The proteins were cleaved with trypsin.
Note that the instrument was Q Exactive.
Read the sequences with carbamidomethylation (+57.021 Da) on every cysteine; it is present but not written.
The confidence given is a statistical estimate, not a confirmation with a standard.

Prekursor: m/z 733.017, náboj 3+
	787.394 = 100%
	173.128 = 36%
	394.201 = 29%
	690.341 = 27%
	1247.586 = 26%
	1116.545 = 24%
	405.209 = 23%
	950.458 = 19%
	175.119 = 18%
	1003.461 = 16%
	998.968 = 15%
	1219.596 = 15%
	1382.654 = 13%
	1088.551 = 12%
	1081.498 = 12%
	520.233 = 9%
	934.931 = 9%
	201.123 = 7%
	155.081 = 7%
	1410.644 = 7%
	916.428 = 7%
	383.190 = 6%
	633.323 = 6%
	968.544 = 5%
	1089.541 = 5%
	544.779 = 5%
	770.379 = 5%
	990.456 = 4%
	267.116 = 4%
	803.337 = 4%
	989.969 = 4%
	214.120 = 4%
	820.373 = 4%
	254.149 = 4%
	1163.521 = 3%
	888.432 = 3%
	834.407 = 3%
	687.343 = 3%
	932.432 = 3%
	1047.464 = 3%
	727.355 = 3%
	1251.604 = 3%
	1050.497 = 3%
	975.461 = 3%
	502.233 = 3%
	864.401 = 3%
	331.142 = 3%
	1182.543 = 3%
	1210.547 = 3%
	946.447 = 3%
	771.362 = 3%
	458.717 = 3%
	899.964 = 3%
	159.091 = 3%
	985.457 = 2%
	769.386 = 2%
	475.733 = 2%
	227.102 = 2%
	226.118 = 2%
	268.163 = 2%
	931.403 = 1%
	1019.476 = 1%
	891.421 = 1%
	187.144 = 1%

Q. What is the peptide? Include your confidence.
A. SIQSDRVCGLMYPGLDTER
ID confidence: 99%

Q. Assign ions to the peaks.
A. y1 at 175.119, y3 at 405.209, y4 at 520.233, y5 at 633.323, y6 at 690.341, y7 at 787.394, y7++ at 394.201, y8 at 950.458, y8++ at 475.733, y9 at 1081.498, y11 at 1251.604, y15++ at 891.421, y16++ at 934.931, y17++ at 998.968, b2 at 201.123, b6 at 687.343, b8 at 946.447, b9 at 1003.461, b9++ at 502.233, b10 at 1116.545, b11 at 1247.586, b12 at 1410.644, y17-NH3++ at 990.456, b7-NH3 at 769.386, b9-H2O at 985.457, a2 at 173.128, a9 at 975.461, a10 at 1088.551, a11 at 1219.596, a12 at 1382.654, internal PG at 155.081, internal PGL at 268.163, internal CGL at 331.142, internal PGLD at 383.190

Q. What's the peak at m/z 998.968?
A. The ion observed at m/z 998.968 is y17++. It represents the last 17 residues (QSDRVCGLMYPGLDTER), charge 2+.

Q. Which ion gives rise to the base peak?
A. The annotation at m/z 787.394 is y7, which stands for the last 7 residues (PGLDTER), charge 1+.

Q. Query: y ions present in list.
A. y1, y3, y4, y5, y6, y7, y8, y9, y11, y15, y16 and y17.

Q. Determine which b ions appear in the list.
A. b2, b6, b8, b9, b10, b11 and b12.